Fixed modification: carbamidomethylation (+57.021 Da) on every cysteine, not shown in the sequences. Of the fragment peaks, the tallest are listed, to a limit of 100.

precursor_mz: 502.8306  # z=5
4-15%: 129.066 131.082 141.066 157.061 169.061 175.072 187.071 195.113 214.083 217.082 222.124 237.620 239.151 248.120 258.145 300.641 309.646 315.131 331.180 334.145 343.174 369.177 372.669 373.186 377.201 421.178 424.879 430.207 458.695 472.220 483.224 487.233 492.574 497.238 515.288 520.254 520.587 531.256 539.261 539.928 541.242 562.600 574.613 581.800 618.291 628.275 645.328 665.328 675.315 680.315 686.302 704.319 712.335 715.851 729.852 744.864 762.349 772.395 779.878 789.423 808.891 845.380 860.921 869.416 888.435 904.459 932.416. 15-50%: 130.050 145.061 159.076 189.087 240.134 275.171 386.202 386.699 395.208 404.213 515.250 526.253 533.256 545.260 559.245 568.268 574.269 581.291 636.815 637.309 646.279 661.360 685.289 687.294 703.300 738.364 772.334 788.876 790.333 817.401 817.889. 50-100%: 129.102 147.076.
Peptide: SEREGSGSSGTGEQKEDQKEEKQ 99%
Theoretical neutral mass: 2509.1164 Da
Share of listed intensity explained: 56%
Bond coverage: 17 of 22
Source protein: Stress-70 protein, mitochondrial (HSPA9, P38646)
Labelled peaks: 147.076 = y(1) | 703.300 = b(7) | 386.202 = y(3)-H2O | 559.245 = b(5) | 130.050 = y(1)-NH3 | 386.699 = y(6)-NH3^2 | 395.208 = y(6)^2 | 145.061 = internal GS | 646.279 = b(6) | 189.087 = a(2) | 545.260 = y(14)^3 | 574.269 = y(15)^3 | 533.256 = y(4) | 685.289 = b(7)-H2O | 788.876 = y(13)^2 | 275.171 = y(2) | 636.815 = y(10)-NH3^2 | 159.076 = internal GT | 526.253 = y(13)^3 | 661.360 = y(5) | 404.213 = y(3) | 772.334 = b(8)-H2O | 790.333 = b(8) | 581.291 = y(9)^2 | 515.250 = y(4)-H2O | 373.186 = b(3) | 129.066 = y(1)-H2O | 541.242 = b(5)-H2O | 217.082 = b(2) | 645.328 = y(10)^2 | 175.072 = internal SS | 430.207 = internal REGS | 531.256 = a(5) | 187.071 = internal EG | 258.145 = y(2)-NH3 | 131.082 = internal GT-CO | 343.174 = internal REG | 772.395 = y(6)-NH3 | 458.695 = b(10)-H2O^2 | 628.275 = b(6)-H2O | 169.061 = internal EG-H2O | 315.131 = b(6)-NH3^2 | 492.574 = y(12)^3 | 331.180 = y(5)^2 | 779.878 = y(13)-H2O^2 | 157.061 = internal SS-H2O | 141.066 = internal GT-H2O

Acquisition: The sample was taken from Homo sapiens. Peptides were fragmented with HCD.